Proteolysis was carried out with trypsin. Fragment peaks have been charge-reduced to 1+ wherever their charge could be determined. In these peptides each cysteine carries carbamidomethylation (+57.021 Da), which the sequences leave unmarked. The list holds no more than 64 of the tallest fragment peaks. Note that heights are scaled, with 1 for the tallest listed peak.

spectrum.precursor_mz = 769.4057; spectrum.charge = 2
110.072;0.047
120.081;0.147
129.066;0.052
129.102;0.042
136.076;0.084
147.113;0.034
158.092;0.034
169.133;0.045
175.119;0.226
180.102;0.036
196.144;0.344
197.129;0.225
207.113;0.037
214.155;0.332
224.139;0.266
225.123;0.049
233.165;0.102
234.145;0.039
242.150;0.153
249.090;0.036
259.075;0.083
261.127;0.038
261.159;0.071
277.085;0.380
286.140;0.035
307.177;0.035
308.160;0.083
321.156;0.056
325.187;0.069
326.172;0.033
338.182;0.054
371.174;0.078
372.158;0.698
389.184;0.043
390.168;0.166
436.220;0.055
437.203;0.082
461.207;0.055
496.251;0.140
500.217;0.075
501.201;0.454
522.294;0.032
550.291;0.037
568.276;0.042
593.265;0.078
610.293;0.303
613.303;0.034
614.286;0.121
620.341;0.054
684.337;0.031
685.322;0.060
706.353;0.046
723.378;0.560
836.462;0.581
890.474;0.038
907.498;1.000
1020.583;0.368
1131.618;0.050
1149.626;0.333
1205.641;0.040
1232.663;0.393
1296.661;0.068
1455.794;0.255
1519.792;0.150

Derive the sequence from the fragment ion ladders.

Precursor: m/z 769.4057; charge: 2+; neutral mass: 1536.797 Da.

In the y series, reading runs from the C-terminus and begins at water plus a proton (19.018):
y1 175.119: +156.101 = R
y2 338.182: +163.063 = Y
y4 496.251: +158.069 = a gap that could be A + S, or G + T
y5 610.293: +114.042 = N
y6 723.378: +113.085 = L/I
y7 836.462: +113.084 = L/I
y8 907.498: +71.036 = A
y9 1020.583: +113.085 = L/I
y10 1149.626: +129.043 = E
y11 1296.661: +147.035 = M(+15.99)
Step from the final y ion to the whole peptide (MH+): 241.14 = a gap that could be L/I + Q

b ladder from the N-terminus, baseline proton = 1.007:
b2 242.150: +241.143 = a gap that could be L/I + Q
b3 389.184: +147.034 = M(+15.99)

From these steps alone: <241.143>M[Oxidation]ELALLN<158.069>YR. L = Leu or Ile.

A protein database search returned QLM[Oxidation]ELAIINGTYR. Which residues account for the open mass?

241.143 = QL (calculated 241.143)
158.069 = GT (calculated 158.069)
Calculated mass 1536.797 Da; observed 1536.797 Da.

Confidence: 99%
Interpreted peaks: 907.498 y8; 372.158 b3-17; 836.462 y7; 723.378 y6; 501.201 b4-17; 1232.663 y11-64; 277.085 int(M[Oxidation]E); 1020.583 y9; 1149.626 y10; 214.155 a2; 610.293 y5; 224.139 b2-18; 175.119 y1; 390.168 int(LM[Oxidation]E); 242.150 b2; 496.251 y4; 614.286 b5-17; 136.076 immonium Y; 259.075 int(M[Oxidation]E-18); 593.265 y5-17; 371.174 b3-18; 500.217 b4-18; 325.187 b3-64; 1296.661 y11; 685.322 b6-17; 321.156 y2-17; 461.207 int(M[Oxidation]ELA); 338.182 y2; 1131.618 y10-18; 225.123 b2-17; 706.353 y6-17; 389.184 b3; 890.474 y8-17; 261.127 int(LM[Oxidation]); 249.090 int(M[Oxidation]E-28); 158.092 y1-17; 613.303 b5-18; 684.337 b6-18